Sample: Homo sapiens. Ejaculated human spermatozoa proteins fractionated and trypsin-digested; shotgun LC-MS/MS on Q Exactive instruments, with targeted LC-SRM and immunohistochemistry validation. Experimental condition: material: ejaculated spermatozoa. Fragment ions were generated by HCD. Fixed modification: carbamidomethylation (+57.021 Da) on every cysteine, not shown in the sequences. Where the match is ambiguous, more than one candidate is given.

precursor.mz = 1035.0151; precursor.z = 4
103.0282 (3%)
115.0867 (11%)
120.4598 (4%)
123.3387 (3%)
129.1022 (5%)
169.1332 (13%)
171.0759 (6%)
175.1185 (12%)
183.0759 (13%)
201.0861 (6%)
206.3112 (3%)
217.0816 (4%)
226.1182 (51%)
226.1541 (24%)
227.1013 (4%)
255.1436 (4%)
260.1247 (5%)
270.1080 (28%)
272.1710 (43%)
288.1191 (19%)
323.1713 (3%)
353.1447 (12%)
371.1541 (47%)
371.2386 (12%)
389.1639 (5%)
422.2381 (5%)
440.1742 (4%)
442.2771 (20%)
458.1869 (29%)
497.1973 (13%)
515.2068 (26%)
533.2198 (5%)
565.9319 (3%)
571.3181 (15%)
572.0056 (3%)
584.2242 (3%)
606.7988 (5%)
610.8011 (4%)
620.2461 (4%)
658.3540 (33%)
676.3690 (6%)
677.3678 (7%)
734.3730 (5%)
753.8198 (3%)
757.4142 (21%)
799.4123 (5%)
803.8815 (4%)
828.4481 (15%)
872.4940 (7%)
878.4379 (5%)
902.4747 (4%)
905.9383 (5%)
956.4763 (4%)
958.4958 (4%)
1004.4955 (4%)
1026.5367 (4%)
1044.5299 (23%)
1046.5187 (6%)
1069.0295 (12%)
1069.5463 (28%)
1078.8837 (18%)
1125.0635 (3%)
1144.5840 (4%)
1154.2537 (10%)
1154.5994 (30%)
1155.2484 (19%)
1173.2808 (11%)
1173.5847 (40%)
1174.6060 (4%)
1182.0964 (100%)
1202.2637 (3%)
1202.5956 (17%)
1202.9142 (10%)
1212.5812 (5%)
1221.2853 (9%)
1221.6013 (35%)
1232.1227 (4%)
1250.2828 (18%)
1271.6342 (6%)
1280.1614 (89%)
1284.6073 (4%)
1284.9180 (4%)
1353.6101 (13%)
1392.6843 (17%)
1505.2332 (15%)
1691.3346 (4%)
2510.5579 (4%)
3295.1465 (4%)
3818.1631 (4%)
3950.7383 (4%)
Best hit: [+42.0106]-SASTSGSGPEPKPQPQPVPEPERGPLSEQVSEAVSEAVPR (0.99)
Elemental formula: C176H282N50O65
Monoisotopic mass: 4136.0298 Da
Precursor error: +0.4 ppm
Source protein: Oxysterol-binding protein 2 (OSBP2, Q969R2)
Protein's organism: Homo sapiens
Precursor neutral mass: 4136.031 Da
Peak assignments:
1182.0964 y22^2
1280.1614 y24^2
226.1182 internal PQ
371.1541 b4-H2O
272.1710 y2
1173.5847 y22-NH3^2
658.3540 y6
458.1869 b5-H2O
270.1080 b3-H2O
515.2068 b6-H2O
226.1541 internal PK
1044.5299 y10
757.4142 y7
442.2771 y4
288.1191 b3
1078.8837 y30^3
1250.2828 y36^3
1392.6843 y26^2
828.4481 y8
571.3181 y5
1353.6101 b14
183.0759 b2-H2O
175.1185 y1
1069.0295 y20^2
371.2386 y3
1173.2808 y33^3
1154.2537 y32^3
1221.2853 y35^3
1271.6342 y12
201.0861 b2
389.1639 b4
533.2198 b6
422.2381 internal PQPV
260.1247 a3
255.1436 y2-NH3
1026.5367 y10-H2O
620.2461 b7
217.0816 internal SE
227.1013 internal PE
1202.2637 y34^3
323.1713 internal PQP
1125.0635 y21-NH3^2